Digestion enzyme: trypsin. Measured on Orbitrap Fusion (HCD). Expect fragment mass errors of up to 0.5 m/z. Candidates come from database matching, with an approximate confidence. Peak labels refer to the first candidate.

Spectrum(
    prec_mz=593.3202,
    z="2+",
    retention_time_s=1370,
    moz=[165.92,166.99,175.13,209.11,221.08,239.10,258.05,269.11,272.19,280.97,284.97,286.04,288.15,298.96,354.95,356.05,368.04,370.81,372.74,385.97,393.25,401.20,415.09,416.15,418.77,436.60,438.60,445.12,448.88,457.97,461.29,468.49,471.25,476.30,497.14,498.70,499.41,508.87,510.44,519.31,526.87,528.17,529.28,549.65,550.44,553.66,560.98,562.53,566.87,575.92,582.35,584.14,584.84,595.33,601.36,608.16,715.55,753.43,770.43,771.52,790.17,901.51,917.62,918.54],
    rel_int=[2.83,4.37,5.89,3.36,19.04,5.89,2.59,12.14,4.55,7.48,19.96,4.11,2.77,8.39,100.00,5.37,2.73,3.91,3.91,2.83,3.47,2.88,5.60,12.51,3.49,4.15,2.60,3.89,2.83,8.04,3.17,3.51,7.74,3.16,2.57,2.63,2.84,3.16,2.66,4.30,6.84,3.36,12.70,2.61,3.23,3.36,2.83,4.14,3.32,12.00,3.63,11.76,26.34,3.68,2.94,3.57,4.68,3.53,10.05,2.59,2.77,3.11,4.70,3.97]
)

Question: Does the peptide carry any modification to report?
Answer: No, none to report.

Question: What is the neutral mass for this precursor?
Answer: Neutral mass: 1184.626 Da; formula: (m/z − 1.00728) × 2.

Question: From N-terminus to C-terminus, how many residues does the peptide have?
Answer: Residues: 10.

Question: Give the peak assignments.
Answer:
| m/z | ion |
|---|---|
| 175.13 | y(1) |
| 416.15 | y(3) |
| 901.51 | y(8) |
| 529.28 | y(9)++ |
| 284.97 | b(2) |
| 471.25 | b(4) |
| 770.43 | b(7) |
| 771.52 | b(7) iso1 |

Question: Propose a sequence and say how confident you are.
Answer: QRADIADIQR - near certain